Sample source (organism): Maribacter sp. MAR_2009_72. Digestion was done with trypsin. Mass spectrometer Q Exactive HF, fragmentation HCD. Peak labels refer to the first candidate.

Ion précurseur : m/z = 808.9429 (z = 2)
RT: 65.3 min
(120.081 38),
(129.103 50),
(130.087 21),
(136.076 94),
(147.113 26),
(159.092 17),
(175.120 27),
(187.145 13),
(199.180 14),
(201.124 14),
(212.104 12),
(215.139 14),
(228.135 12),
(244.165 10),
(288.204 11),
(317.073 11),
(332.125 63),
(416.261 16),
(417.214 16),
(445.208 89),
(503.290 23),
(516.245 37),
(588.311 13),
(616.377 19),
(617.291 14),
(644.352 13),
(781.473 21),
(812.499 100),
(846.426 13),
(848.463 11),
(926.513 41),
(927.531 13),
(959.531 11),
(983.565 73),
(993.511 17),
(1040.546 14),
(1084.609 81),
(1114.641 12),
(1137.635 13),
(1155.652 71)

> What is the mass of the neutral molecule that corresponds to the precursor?
M = (m/z − 1.00728) × 2 = 1615.871 Da.

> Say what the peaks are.
y1 +R 175.120, y2 +I 288.204, y4 +GA 416.261, y5 +S 503.290, y6 +L 616.377, y8 +PV 812.499, y10 +GN 983.565, y11 +T 1084.609, y12 +A 1155.652, y12-H2O 1137.635, b3-NH3 332.125, b4-NH3 445.208, b5-NH3 516.245, b6-NH3 617.291, internal-LS 201.124, internal-NP 212.104, imm(Y) 136.076

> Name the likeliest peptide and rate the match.
* ANYIATGNPVLSGAIR	confident

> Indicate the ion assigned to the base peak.
The identity of the m/z 812.499 peak is y8: the last 8 residues (PVLSGAIR), charge 1+.